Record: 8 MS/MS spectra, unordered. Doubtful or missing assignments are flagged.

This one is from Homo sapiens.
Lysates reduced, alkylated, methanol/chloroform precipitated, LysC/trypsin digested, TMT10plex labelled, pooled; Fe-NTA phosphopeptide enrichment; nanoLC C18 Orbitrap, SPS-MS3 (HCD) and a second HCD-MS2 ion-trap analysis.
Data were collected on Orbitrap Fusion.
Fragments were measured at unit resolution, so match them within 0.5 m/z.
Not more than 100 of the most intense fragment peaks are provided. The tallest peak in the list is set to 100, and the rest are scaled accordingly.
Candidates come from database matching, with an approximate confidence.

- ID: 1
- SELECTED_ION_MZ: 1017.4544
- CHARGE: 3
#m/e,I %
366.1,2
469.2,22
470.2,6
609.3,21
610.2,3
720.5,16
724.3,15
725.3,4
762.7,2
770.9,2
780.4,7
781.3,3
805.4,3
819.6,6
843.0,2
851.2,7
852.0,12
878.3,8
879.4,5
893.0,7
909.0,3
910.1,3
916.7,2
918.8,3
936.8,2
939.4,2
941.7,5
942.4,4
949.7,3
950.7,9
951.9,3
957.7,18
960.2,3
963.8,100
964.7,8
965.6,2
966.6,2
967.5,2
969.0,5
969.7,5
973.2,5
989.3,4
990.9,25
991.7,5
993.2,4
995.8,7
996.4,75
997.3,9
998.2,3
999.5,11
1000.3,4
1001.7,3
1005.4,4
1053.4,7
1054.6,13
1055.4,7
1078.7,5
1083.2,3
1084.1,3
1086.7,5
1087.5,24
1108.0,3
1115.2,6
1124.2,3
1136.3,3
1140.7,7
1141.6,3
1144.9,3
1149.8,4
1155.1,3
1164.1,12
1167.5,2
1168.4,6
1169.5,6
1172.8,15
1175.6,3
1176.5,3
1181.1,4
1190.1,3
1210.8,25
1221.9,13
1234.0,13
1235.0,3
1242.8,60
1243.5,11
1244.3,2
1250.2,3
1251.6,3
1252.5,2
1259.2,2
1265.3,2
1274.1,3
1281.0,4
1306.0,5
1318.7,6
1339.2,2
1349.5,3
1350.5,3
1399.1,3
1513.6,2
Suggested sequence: [+229.1629]-LGS[+79.9663]PVDNLEDM[+15.9949]DRDDLTDDSVFTR (confidence 0.99)
PTMs: a TMT 6/10/11-plex tag on the N-terminus, phosphorylation on S3 and oxidation on M11 | Formula: C120[13C]4H198N32[15N]O52PS | Calculated mass: 3049.3426 Da | Taxon: Homo sapiens
Identified fragments: 469.2 [b3-H3PO4] | 470.2 [b3-H3PO4 isotope] | 609.3 [y5] | 610.2 [y5 isotope] | 720.5 [y12++] | 724.3 [y6] | 725.3 [y6 isotope] | 780.4 [b6-H3PO4] | 781.3 [b6-H3PO4 isotope] | 878.3 [b6] | 879.4 [b6 isotope] | 893.0 [b14-H3PO4++] | 909.0 [y15++] | 950.7 [b15-H3PO4++] | 990.9 [b15-NH3++ or b15-H2O++] | 999.5 [b15++] | 1053.4 [y9] | 1087.5 [b8-H2O or y18++] | 1115.2 [b18-H3PO4++] | 1164.1 [b18++] | 1168.4 [y10] | 1172.8 [b19-H3PO4++] | 1221.9 [b19++] | 1234.0 [y21-NH3++ or y21-H2O++] | 1242.8 [y21++] | 1251.6 [b10-H3PO4] | 1252.5 [b10-H3PO4 isotope] | 1339.2 [b22-H3PO4++] | 1349.5 [b10] | 1350.5 [b10 isotope] | 1513.6 [b12-H3PO4]

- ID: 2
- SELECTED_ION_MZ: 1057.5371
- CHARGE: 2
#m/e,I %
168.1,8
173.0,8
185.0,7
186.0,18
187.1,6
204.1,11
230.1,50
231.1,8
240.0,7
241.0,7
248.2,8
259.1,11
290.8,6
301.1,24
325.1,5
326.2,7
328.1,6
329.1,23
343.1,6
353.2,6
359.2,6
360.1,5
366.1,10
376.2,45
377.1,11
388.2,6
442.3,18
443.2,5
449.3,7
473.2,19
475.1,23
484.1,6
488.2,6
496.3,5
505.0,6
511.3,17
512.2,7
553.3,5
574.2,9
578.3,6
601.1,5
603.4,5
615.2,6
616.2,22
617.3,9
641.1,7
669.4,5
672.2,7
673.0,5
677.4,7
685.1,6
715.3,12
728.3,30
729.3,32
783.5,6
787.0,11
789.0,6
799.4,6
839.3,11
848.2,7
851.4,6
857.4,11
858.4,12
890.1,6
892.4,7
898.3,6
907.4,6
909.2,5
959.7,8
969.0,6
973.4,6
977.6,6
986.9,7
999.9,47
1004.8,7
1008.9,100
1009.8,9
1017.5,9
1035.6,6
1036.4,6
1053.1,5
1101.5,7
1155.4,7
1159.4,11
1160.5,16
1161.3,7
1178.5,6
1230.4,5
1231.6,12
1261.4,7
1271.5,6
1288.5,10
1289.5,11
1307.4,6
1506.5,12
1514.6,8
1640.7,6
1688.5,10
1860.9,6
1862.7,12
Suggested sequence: [+229.1629]-VLSSTS[+79.9663]EEDEPGVVK[+229.1629] (confidence 0.35) or [+229.1629]-VLS[+79.9663]STSEEDEPGVVK[+229.1629] (confidence 0.30) or [+229.1629]-VLSST[+79.9663]SEEDEPGVVK[+229.1629] (confidence 0.25) or [+229.1629]-VLSS[+79.9663]TSEEDEPGVVK[+229.1629] (confidence 0.10)
The fragments leave the site open.
Taxon: Homo sapiens
Identified fragments under the best match: 301.1 [a1] | 329.1 [b1] | 359.2 [y1-NH3] | 376.2 [y1] | 377.1 [y1 isotope] | 442.3 [b2] | 443.2 [b2 isotope] | 475.1 [y2] | 511.3 [b3-H2O] | 512.2 [b3-H2O isotope] | 574.2 [y3] | 616.2 [b4] | 617.3 [b4 isotope] | 728.3 [y5] | 839.3 [y6-H2O] | 857.4 [y6] | 1008.9 [parent-H3PO4++] | 1101.5 [y8] | 1159.4 [b9-H3PO4] | 1230.4 [y9] | 1288.5 [b10-H3PO4] | 1640.7 [b14-H3PO4]

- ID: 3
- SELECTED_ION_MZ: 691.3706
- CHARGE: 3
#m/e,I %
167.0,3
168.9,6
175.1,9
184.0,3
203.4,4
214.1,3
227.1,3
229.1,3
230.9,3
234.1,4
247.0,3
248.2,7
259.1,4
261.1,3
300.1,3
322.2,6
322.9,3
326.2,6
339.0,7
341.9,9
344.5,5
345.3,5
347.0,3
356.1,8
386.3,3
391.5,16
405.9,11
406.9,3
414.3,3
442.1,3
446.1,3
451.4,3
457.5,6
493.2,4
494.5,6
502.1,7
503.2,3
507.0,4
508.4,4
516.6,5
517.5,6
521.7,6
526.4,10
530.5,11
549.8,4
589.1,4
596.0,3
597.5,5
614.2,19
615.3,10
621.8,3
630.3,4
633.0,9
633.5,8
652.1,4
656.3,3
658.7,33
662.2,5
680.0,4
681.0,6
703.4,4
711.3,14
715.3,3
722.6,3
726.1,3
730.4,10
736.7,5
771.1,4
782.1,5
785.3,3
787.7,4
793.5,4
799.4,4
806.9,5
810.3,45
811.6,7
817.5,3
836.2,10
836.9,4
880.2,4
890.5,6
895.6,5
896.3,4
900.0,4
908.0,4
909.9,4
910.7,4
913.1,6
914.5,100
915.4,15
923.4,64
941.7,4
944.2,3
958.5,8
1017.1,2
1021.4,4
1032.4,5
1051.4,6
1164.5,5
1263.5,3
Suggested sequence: [+229.1629]-DSLS[+79.9663]PVLHPSDLILTR (confidence 0.95)
PTMs: a TMT 6/10/11-plex tag on the N-terminus and phosphorylation on S4 | Formula: C86[13C]4H152N22[15N]O30P | Calculated mass: 2071.0918 Da | Taxon: Homo sapiens
Identified fragments: 175.1 [y1] | 259.1 [y2-NH3] | 405.9 [b6-H3PO4++] | 526.4 [y9++] | 614.2 [b4-H3PO4] | 615.3 [y5] | 658.7 [parent-H3PO4+++] | 711.3 [b5-H3PO4] | 715.3 [y13-H3PO4++] | 730.4 [y6] | 793.5 [b13-H3PO4++] | 799.4 [y7-H2O] | 810.3 [b6-H3PO4] | 817.5 [y7] | 914.5 [y8] | 915.4 [y8 isotope] | 923.4 [b7-H3PO4] | 1021.4 [b7]

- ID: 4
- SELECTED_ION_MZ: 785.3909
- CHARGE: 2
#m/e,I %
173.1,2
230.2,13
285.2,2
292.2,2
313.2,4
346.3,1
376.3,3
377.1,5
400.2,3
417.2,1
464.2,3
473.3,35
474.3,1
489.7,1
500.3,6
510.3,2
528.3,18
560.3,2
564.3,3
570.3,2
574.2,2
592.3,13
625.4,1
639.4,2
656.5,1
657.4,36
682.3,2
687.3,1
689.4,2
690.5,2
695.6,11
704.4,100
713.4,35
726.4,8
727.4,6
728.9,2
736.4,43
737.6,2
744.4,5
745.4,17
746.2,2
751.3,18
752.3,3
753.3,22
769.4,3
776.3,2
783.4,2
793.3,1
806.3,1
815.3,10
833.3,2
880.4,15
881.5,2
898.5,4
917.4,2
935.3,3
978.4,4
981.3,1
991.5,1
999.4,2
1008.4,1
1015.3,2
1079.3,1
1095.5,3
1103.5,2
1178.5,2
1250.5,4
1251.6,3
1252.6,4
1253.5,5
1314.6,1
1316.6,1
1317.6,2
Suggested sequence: [+229.1629]-M[+15.9949]SQPGS[+79.9663]PSPK[+229.1629] (confidence 0.85) or [+229.1629]-M[+15.9949]SQPGSPS[+79.9663]PK[+229.1629] (confidence 0.15)
The fragments leave the site open.
PTMs: a TMT 6/10/11-plex tag on the N-terminus, oxidation on M1, phosphorylation on S6 and a TMT 6/10/11-plex tag on K10 | Formula: C58[13C]8H111N14[15N]2O23PS | Calculated mass: 1568.7675 Da | Taxon: Homo sapiens
Identified fragments under the best match: 376.3 [y1] | 377.1 [b1] | 464.2 [b2] | 473.3 [y2] | 474.3 [y2 isotope] | 560.3 [y3] | 564.3 [a3] | 574.2 [b3-H2O] | 592.3 [b3] | 639.4 [y4-H2O] | 657.4 [y4] | 726.4 [y5-H3PO4] | 736.4 [parent-H3PO4++] | 776.3 [parent-H2O++] | 783.4 [y6-H3PO4] | 815.3 [b6-H3PO4] | 880.4 [y7-H3PO4] | 978.4 [y7] | 999.4 [b8-H3PO4] | 1095.5 [y9-H3PO4]

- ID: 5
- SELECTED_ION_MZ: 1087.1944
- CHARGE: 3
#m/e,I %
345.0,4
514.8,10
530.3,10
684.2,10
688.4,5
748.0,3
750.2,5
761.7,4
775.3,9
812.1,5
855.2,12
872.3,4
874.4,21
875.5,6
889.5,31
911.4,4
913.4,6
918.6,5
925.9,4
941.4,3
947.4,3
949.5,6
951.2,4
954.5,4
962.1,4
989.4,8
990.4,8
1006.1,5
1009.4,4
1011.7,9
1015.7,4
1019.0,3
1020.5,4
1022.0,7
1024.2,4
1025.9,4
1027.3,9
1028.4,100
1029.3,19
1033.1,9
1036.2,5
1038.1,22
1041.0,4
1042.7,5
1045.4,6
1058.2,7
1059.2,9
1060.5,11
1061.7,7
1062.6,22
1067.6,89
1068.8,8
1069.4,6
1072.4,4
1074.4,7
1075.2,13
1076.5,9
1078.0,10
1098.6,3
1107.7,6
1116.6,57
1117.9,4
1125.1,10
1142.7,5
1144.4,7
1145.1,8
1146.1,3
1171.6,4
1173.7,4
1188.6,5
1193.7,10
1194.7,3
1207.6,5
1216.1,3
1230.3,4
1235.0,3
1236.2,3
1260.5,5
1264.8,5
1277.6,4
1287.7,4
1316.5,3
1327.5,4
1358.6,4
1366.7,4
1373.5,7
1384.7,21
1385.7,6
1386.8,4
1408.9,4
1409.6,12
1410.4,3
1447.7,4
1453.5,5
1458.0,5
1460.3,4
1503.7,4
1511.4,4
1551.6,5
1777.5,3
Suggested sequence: [+229.1629]-DAPERDDPPASAAWS[+79.9663]PVQADVSSAGPK[+229.1629] (confidence 0.98)
PTMs: a TMT 6/10/11-plex tag on the N-terminus, phosphorylation on S15 and a TMT 6/10/11-plex tag on K27 | Formula: C132[13C]8H218N35[15N]2O50P | Calculated mass: 3258.5600 Da | Taxon: Homo sapiens
Identified fragments: 345.0 [b1] | 514.8 [b7++] | 530.3 [y3] | 688.4 [y5] | 761.7 [b13++] | 775.3 [y6] | 855.2 [b14++] | 874.4 [y7] | 875.5 [y7 isotope] | 889.5 [b15-H3PO4++] | 913.4 [b6] | 989.4 [y8] | 1019.0 [y19-H3PO4++] | 1027.3 [b17-H2O++] | 1028.4 [b7] | 1029.3 [b7 isotope] | 1060.5 [y9] | 1067.6 [y20-H3PO4++] | 1116.6 [y20++] | 1125.1 [y21-H3PO4++] | 1144.4 [b20-H3PO4++] | 1188.6 [y10] | 1193.7 [b20++] | 1260.5 [y23-H3PO4++] | 1287.7 [y11] | 1316.5 [b24-H3PO4++] | 1366.7 [y12-H2O] | 1384.7 [y12] | 1385.7 [y12 isotope] | 1409.6 [y26-H3PO4++] | 1458.0 [y26++] | 1551.6 [y13]

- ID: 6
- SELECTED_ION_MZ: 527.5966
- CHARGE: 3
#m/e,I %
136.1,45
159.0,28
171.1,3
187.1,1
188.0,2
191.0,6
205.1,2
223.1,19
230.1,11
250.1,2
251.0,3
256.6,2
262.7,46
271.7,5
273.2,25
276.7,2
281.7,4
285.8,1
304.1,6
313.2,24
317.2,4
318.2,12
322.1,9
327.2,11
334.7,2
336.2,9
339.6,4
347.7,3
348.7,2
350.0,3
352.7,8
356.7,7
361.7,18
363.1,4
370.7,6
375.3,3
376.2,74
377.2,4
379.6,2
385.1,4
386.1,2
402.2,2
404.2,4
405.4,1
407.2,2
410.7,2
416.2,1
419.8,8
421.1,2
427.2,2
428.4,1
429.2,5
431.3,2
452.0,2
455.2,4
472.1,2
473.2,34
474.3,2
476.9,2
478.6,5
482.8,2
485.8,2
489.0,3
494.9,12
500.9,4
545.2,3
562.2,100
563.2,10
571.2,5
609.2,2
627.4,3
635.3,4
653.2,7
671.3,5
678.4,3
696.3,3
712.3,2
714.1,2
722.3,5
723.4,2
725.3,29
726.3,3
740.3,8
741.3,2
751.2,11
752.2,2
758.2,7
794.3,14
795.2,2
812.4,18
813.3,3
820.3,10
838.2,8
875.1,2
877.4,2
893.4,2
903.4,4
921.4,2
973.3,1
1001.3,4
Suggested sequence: [+229.1629]-SSS[+79.9663]PTSYWK[+229.1629] (confidence 0.95)
PTMs: a TMT 6/10/11-plex tag on the N-terminus, phosphorylation on S3 and a TMT 6/10/11-plex tag on K9 | Formula: C63[13C]8H108N13[15N]2O23P | Calculated mass: 1579.7689 Da | Taxon: Homo sapiens
Identified fragments: 136.1 [imm(Y)] | 159.0 [imm(W)] | 317.2 [b1] | 336.2 [b5-H3PO4++] | 376.2 [y1 or a2] | 404.2 [b2] | 419.8 [b6-H2O++] | 473.2 [b3-H3PO4] | 474.3 [b3-H3PO4 isotope] | 494.9 [parent-H3PO4+++] | 562.2 [y2] | 563.2 [y2 isotope] | 571.2 [b3] | 671.3 [b5-H3PO4] | 725.3 [y3] | 726.3 [y3 isotope] | 751.2 [b5-H2O] | 752.2 [b5-H2O isotope] | 758.2 [b6-H3PO4] | 812.4 [y4] | 813.3 [y4 isotope] | 838.2 [b6-H2O] | 921.4 [b7-H3PO4]

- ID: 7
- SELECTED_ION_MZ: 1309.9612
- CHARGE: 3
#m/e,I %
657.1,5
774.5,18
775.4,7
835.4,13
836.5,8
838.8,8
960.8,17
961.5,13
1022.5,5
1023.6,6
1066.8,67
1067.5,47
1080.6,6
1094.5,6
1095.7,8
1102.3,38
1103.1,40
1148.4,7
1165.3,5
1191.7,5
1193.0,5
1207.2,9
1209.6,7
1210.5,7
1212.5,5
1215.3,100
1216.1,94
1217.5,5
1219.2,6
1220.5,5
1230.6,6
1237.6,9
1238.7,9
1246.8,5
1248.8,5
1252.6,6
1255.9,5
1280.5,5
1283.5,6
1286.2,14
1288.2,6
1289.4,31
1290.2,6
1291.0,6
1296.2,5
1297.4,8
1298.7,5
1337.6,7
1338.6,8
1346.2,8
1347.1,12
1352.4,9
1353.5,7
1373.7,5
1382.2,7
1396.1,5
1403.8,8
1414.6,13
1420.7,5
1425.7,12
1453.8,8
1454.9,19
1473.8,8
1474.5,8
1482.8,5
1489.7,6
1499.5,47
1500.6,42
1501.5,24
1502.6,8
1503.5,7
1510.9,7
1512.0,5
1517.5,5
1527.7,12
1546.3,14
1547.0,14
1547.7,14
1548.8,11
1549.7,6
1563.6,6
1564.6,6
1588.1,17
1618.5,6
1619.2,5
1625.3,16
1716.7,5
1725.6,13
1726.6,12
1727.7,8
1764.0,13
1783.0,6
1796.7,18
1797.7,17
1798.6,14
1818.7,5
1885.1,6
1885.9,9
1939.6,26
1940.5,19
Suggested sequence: unidentified

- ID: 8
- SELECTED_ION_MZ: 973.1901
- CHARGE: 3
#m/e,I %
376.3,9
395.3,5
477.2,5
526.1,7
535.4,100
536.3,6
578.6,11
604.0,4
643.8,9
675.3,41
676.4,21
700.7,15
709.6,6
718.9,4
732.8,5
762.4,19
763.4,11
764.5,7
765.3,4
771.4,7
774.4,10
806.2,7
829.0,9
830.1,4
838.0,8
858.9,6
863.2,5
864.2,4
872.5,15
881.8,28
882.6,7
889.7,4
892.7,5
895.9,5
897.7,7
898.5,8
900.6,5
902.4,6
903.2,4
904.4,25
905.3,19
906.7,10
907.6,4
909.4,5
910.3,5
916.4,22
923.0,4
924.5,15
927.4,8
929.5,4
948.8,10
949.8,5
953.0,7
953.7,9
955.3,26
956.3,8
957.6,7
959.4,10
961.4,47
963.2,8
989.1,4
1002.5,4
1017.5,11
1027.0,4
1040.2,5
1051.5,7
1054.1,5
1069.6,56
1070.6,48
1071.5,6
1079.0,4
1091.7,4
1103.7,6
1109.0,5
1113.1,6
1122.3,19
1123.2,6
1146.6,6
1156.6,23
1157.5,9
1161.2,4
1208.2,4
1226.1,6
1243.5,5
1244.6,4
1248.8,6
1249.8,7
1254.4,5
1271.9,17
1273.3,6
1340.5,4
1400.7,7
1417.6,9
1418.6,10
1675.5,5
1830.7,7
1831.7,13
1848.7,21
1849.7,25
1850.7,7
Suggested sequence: [+229.1629]-TPS[+79.9663]PLVLEGTIEQSSPPLSPTTK[+229.1629] (confidence 0.70) or [+229.1629]-T[+79.9663]PSPLVLEGTIEQSSPPLSPTTK[+229.1629] (confidence 0.25)
The fragments leave the site open.
Taxon: Homo sapiens
Identified fragments under the best match: 376.3 [y1] | 477.2 [y2] | 535.4 [y8++] | 675.3 [y4] | 676.4 [y4 isotope] | 762.4 [y5] | 763.4 [y5 isotope] | 774.4 [b12++] | 829.0 [b13-H2O++] | 838.0 [b13++] | 872.5 [b14-H2O++] | 881.8 [b14++] | 904.4 [b6] | 916.4 [b15-H2O++ or b15-NH3++] | 924.5 [b16-H3PO4++] | 1017.5 [b7] | 1069.6 [y8] | 1122.3 [b19++] | 1146.6 [b8] | 1156.6 [y9] | 1157.5 [y9 isotope] | 1271.9 [b22++] | 1417.6 [b11] | 1848.7 [b15] | 1849.7 [b15 isotope]